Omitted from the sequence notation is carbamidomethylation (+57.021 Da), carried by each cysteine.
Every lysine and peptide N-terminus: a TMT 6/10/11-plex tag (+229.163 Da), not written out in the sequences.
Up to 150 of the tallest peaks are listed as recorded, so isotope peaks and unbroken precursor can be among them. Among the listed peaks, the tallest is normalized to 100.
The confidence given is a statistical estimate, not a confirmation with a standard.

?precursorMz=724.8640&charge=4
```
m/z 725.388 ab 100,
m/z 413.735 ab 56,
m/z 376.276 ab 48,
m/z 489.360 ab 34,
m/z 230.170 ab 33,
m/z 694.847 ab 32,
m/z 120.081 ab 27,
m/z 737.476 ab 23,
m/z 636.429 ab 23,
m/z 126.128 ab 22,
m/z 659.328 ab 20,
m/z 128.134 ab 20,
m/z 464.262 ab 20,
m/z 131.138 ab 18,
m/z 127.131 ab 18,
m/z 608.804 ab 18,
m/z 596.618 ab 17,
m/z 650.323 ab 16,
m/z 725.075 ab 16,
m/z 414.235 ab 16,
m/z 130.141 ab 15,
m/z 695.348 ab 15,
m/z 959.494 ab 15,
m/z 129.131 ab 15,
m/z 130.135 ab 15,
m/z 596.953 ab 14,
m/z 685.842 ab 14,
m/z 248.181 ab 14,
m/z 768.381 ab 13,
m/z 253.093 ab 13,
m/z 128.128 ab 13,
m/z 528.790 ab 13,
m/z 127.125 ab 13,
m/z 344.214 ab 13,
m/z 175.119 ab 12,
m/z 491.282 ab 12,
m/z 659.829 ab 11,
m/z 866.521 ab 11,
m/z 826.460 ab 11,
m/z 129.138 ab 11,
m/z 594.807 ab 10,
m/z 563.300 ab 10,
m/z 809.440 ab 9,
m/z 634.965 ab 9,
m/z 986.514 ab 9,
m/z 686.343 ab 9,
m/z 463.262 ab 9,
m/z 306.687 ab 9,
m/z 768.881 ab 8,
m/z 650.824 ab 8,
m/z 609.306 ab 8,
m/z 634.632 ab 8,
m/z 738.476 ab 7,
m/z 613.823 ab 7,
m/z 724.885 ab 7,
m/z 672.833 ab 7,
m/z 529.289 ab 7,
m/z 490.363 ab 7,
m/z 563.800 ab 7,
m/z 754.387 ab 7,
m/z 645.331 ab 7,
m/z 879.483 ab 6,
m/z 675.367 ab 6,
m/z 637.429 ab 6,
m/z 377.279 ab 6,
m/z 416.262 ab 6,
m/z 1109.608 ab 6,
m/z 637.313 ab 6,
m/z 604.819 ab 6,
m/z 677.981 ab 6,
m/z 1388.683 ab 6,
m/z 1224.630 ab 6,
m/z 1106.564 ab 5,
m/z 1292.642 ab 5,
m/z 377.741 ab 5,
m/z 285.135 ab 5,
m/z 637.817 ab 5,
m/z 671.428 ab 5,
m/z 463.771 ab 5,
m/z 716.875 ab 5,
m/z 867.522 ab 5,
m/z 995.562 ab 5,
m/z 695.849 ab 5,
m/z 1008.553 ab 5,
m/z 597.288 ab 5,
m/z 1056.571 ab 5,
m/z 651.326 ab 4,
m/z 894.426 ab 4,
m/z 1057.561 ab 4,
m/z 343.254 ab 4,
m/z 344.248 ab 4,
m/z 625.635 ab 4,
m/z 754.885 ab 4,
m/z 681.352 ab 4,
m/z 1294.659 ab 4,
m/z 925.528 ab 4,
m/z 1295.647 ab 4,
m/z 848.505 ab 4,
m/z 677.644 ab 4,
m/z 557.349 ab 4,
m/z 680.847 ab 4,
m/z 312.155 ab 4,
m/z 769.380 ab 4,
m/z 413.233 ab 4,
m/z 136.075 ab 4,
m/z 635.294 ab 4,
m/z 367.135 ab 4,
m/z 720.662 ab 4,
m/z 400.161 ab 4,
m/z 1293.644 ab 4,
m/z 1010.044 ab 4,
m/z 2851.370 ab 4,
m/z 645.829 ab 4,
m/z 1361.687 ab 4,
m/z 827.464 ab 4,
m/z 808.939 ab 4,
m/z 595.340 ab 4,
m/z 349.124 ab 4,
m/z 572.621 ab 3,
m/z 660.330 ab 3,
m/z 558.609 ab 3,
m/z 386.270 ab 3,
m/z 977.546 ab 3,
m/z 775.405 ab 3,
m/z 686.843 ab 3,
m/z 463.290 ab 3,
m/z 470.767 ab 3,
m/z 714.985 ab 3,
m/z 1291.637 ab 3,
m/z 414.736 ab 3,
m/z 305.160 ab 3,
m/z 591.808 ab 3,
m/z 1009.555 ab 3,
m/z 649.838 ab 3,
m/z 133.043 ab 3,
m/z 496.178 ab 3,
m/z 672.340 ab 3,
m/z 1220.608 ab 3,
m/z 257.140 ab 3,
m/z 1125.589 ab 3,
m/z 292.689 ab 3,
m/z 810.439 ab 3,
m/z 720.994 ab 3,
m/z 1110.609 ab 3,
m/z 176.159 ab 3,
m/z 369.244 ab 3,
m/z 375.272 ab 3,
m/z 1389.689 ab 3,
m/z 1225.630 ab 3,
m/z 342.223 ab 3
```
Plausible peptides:
1) RPEVDVMCTAFHDNEETFLK, almost certain, 99%
Formula: C121[13C]8H200N30[15N]2O39S2
Calculated monoisotopic mass: 2895.4301 Da
Mass error: -1.1 ppm
Explained intensity: 66%
From protein: Albumin (ALB, P02768)
Residues: 141-160
Species: Homo sapiens
Specificity: one end was not made by the enzyme
Order not fixed by the main ion series: P2-E3, V4-D5
Identified fragments:
413.74 → b5 2+
376.28 → y1
489.36 → y2
230.17 → tag ion
694.85 → b10 2+
120.08 → Imm-F
737.48 → y4
636.43 → y3
126.13 → reporter ion
659.33 → b9 2+
128.13 → reporter ion
131.14 → reporter ion
127.13 → reporter ion
608.80 → b8 2+
596.62 → b13 3+
650.32 → b9-H2O 2+
414.24 → b5 2+ iso1
130.14 → reporter ion
695.35 → b10 2+ iso1
129.13 → reporter ion
130.14 → reporter ion
596.95 → b13 3+ iso1
685.84 → b10-H2O 2+
768.38 → b11 2+
253.09 → int HD
128.13 → reporter ion
528.79 → b7 2+
127.13 → reporter ion
659.83 → b9 2+ iso1
866.52 → y5
826.46 → b5
129.14 → reporter ion
809.44 → b5-NH3
634.97 → b14 3+ iso1
686.34 → b10-H2O 2+ iso1
306.69 → b3 2+
768.88 → b11 2+ iso1
650.82 → b9-H2O 2+ iso1
609.31 → b8 2+ iso1
634.63 → b14 3+
738.48 → y4 iso1
672.83 → y9-NH3 2+
529.29 → b7 2+ iso1
490.36 → y2 iso1
637.43 → y3 iso1
377.28 → y1 iso1
1109.61 → y7
677.98 → b15 3+ iso1
1388.68 → b10
1224.63 → y8
285.14 → int FH
867.52 → y5 iso1
995.56 → y6
695.85 → b10 2+ iso2
597.29 → b13 3+ iso2
1056.57 → b7
651.33 → b9-H2O 2+ iso2
894.43 → b13 2+
681.35 → y9 2+
925.53 → b6
848.51 → y5-H2O
677.64 → b15 3+
769.38 → b11 2+ iso2
635.29 → b14 3+ iso2
367.14 → int HDN
720.66 → b16 3+
400.16 → int FHD
1361.69 → y9
827.46 → b5 iso1
595.34 → b3-NH3
660.33 → b9 2+ iso2
386.27 → b1
977.55 → y6-H2O
686.84 → b10-H2O 2+ iso2
414.74 → b5 2+ iso2
133.04 → Imm-C(cam)
496.18 → int HDNE
672.34 → y9-H2O 2+
257.14 → int FH-CO
810.44 → b5-NH3 iso1
720.99 → b16 3+ iso1
1110.61 → y7 iso1
369.24 → y4 2+
1389.69 → b10 iso1
1225.63 → y8 iso1

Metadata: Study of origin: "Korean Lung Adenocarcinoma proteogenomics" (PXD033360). Origin (species): Homo sapiens. Recorded for this sample: material: lung tissue; clinical group: never-smoker lung adenocarcinoma without EGFR or ALK alteration; extract: tryptic peptides, high-pH reversed-phase fraction, global proteome; fraction: 5. Digest: trypsin. Fragmentation was carried out by HCD, with Q Exactive as the instrument.